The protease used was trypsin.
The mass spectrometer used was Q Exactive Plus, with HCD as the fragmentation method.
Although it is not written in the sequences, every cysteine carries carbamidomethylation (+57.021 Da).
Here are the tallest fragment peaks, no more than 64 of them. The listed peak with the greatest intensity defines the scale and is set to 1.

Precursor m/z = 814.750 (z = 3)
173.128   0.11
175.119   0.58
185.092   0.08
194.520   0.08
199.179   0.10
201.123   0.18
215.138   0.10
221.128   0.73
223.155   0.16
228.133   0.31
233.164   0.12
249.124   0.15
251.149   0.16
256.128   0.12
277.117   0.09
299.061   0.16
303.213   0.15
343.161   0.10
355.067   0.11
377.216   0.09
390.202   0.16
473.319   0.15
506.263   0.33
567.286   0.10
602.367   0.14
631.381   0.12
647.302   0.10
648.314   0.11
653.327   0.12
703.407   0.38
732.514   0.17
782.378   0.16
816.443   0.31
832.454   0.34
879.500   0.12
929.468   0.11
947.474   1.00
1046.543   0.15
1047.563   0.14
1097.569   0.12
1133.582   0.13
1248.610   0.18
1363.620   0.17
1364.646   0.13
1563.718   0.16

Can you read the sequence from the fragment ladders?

Neutral mass 2441.228 Da (precursor m/z 814.750, 3+).

y ladder as read from the C-terminus, with water plus a proton (19.018) as the base:
y1 175.119: +156.101 = R
y2 303.213: +128.094 = K
y4 473.319: +170.106 = possibly A + V, or G + L/I (order not shown)
y5 602.367: +129.048 = E
y6 703.407: +101.040 = T
y7 832.454: +129.047 = E
y8 947.474: +115.020 = D
y9 1046.543: +99.069 = V
y10 1133.582: +87.039 = S
y11 1248.610: +115.028 = D
y12 1363.620: +115.010 = D
The gap from the last y ion to the whole peptide (MH+) is 1078.62, which corresponds to residues not identified by this step

b ions: N-terminus first, starting mass one proton (1.007):
b2 249.124: +248.117 = possibly F + T (order not shown)
b3 377.216: +128.092 = K
b4 506.263: +129.047 = E
b5 653.327: +147.064 = F
b7 879.500: +226.173 = tentatively L/I + L/I

Across the two ladders, b 879.500 to the complement of y 1363.620: 200.12 = possibly L/I + S, or T + V (order not shown)

The steps fix <gap 248.117>KEF<gap 226.173><gap 200.12>DDSVDETE<gap 170.106>KR, where a mass stands for residues that they leave open.

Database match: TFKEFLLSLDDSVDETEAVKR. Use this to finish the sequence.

TF weighs 248.116, for the gap of 248.117.
LL weighs 226.168, for the gap of 226.173.
SL weighs 200.116, for the gap of 200.12.
AV weighs 170.106, for the gap of 170.106.
Its calculated mass is 2441.233 Da, and the precursor gives 2441.228.

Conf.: very high
Ion assignments: [(173.13, "int(LS-CO)"), (175.12, "y1"), (201.12, "int(LS)"), (221.13, "a2"), (249.12, "b2"), (277.12, "int(EF)"), (303.21, "y2"), (377.22, "b3"), (390.20, "int(EFL)"), (473.32, "y4"), (506.26, "b4"), (567.29, "y10++"), (602.37, "y5"), (653.33, "b5"), (703.41, "y6"), (782.38, "y14++"), (832.45, "y7"), (879.50, "b7"), (929.47, "y8-H2O"), (947.47, "y8"), (1046.54, "y9"), (1097.57, "y19++"), (1133.58, "y10"), (1248.61, "y11"), (1363.62, "y12")]